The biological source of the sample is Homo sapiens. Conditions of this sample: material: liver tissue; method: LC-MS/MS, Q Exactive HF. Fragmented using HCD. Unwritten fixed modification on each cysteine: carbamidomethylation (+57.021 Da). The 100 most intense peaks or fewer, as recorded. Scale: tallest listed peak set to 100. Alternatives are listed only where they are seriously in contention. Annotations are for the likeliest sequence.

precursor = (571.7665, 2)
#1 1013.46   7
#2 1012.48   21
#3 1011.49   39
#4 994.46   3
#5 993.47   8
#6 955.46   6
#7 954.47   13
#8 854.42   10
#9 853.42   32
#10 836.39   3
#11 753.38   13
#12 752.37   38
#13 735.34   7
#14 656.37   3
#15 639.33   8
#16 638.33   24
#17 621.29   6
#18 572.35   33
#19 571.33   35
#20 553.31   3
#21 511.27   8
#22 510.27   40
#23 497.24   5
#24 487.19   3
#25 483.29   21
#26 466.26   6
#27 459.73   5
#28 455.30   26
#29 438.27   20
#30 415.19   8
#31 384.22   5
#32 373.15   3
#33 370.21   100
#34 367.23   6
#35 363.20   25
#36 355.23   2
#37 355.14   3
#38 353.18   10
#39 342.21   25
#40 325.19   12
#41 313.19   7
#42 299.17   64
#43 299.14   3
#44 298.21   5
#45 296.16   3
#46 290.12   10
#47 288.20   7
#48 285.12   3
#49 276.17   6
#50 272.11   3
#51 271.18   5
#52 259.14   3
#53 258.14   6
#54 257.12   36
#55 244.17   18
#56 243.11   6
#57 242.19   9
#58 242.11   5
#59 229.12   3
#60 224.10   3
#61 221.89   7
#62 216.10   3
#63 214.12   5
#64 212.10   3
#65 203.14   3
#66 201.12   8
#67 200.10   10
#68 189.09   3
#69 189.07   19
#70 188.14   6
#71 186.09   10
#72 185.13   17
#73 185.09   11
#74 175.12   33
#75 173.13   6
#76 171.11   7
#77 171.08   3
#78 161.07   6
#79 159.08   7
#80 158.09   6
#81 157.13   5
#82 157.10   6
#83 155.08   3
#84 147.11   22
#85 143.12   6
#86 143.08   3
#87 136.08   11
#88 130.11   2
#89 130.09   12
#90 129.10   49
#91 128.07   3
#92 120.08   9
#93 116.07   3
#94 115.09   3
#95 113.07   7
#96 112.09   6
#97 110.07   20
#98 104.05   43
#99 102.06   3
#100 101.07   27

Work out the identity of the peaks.
175.12 [y(1) +R] | 276.17 [y(2) +T] | 363.20 [y(3) +S] | 510.27 [y(4) +F] | 638.33 [y(5) +Q] | 752.37 [y(6) +N] | 853.42 [y(7) +T] | 954.47 [y(8) +T] | 1011.49 [y(9) +G] | 189.07 [b(2) +MG] | 290.12 [b(3) +T] | 158.09 [y(1)-NH3] | 259.14 [y(2)-NH3] | 621.29 [y(5)-NH3] | 735.34 [y(6)-NH3] | 836.39 [y(7)-NH3] | 993.47 [y(9)-H2O] | 994.46 [y(9)-NH3] | 497.24 [y(9)-H2O^2+] | 272.11 [b(3)-H2O] | 373.15 [b(4)-H2O] | 487.19 [b(5)-H2O] | 161.07 [a(2)] | 101.07 [Imm-Q] | 104.05 [Imm-M] | 112.09 [Imm-R-NH3] | 120.08 [Imm-F] | 511.27 [y(4) isotope] | 639.33 [y(5) isotope] | 753.38 [y(6) isotope] | 854.42 [y(7) isotope] | 1012.48 [y(9) isotope]

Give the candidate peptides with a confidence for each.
{"MGTTNQFSTR": "99%"}

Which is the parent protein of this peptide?
Endoplasmic reticulum aminopeptidase 1 (ERAP1, Q9NZ08), residues 876 to 885.